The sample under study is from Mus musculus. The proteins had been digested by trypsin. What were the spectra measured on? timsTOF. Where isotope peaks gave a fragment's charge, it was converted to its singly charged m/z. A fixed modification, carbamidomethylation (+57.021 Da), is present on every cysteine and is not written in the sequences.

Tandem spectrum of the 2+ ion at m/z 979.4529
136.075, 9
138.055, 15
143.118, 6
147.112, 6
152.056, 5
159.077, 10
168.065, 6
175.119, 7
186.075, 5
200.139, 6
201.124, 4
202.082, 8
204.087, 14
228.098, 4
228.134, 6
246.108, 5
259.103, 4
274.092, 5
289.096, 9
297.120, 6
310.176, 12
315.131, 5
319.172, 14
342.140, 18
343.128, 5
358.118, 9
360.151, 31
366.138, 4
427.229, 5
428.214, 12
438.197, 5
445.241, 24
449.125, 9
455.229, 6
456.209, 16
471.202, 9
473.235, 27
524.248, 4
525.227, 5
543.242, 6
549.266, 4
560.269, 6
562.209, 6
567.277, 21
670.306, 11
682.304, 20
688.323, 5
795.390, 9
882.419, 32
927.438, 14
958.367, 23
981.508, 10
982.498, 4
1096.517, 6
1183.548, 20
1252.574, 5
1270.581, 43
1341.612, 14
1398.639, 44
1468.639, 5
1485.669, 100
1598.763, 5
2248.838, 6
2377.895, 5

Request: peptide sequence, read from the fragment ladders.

Charge 2+ and m/z 979.4529 put the neutral mass of the precursor at 1956.891 Da.

y ions: C-terminus first, starting mass water plus a proton (19.018):
y1 147.112: +128.094 = K
y2 310.176: +163.064 = Y
y4 567.277: +257.101 = a gap consistent with A + W, or C(+57.02) + P, or E + Q
y5 682.304: +115.027 = D
y6 795.390: +113.086 = L/I
y7 882.419: +87.029 = S
y9 1096.517: +214.098 = a gap consistent with D + V
y10 1183.548: +87.031 = S
y11 1270.581: +87.033 = S
y12 1341.612: +71.031 = A
y13 1398.639: +57.027 = G
y14 1485.669: +87.030 = S
y15 1598.763: +113.094 = L/I
Final y -> MH+: 359.14 = an unread stretch

b ions in order from the N-terminus, measured from a proton (1.007):
b2 159.077: +158.070 = a gap consistent with A + S, or G + T
b3 246.108: +87.031 = S
b4 360.151: +114.043 = N
b5 473.235: +113.084 = L/I
b6 560.269: +87.034 = S
b(n) 688.323: +128.054 = a gap consistent with Q, or A + G

That gives <gap 158.070>SNLSGASS<gap 214.098>SLD<gap 257.101>YK; these steps do not settle the rest. Each L may be isoleucine.

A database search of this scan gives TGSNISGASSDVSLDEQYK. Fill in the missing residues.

TG accounts for the 158.070 gap (calc. 158.069).
DV accounts for the 214.098 gap (calc. 214.095).
EQ accounts for the 257.101 gap (calc. 257.101).
Calculated mass 1956.891 Da; observed 1956.891 Da.

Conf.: very high, 99%
Peak assignments:
Y immonium	136.075
y1	147.112
b2	159.077
int NI-CO	200.139
int IS	201.124
int SN	202.082
b3-H2O	228.098
int NI	228.134
b3	246.108
int GSN	259.103
y2	310.176
b4-H2O	342.140
b4-NH3	343.128
b4	360.151
a5	445.241
b5-H2O	455.229
b5-NH3	456.209
b5	473.235
b6-NH3	543.242
y4-H2O	549.266
b6	560.269
y4	567.277
y5	682.304
b8	688.323
y6	795.390
y7	882.419
y9	1096.517
y10	1183.548
y11-H2O	1252.574
y11	1270.581
y12	1341.612
y13	1398.639
y14-NH3	1468.639
y14	1485.669
y15	1598.763